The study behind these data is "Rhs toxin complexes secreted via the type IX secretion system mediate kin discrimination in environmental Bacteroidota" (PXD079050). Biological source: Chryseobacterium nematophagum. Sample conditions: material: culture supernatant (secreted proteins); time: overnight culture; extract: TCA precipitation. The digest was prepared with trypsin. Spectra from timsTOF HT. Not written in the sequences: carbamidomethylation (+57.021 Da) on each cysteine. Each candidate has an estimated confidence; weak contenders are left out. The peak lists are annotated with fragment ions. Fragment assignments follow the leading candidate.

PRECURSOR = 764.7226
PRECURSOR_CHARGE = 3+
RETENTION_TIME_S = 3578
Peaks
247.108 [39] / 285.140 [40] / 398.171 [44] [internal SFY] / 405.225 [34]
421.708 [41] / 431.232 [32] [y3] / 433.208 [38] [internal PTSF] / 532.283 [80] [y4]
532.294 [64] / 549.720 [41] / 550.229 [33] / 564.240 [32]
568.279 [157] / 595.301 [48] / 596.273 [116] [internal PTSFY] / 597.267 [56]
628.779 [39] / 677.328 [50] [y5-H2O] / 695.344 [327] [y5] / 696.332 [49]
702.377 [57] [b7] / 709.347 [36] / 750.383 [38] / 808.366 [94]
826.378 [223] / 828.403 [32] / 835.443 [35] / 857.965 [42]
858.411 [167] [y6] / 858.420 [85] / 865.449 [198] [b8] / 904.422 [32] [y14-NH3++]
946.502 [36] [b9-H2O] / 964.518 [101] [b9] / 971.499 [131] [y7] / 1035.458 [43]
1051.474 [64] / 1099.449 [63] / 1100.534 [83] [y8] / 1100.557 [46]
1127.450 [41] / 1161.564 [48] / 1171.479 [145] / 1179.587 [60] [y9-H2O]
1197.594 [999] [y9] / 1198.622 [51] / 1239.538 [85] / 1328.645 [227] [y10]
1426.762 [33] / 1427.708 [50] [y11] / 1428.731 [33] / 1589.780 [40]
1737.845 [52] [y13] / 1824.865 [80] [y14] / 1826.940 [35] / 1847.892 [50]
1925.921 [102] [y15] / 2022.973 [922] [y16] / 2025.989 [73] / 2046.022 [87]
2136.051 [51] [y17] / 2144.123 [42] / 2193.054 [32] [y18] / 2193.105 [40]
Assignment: VGLPTSFYVMPELYYTHFK
ID confidence: high
Mods: none
Elemental formula: C112H158N22O28S
Theoretical neutral mass: 2291.1337 Da
Observed mass: 2291.146 Da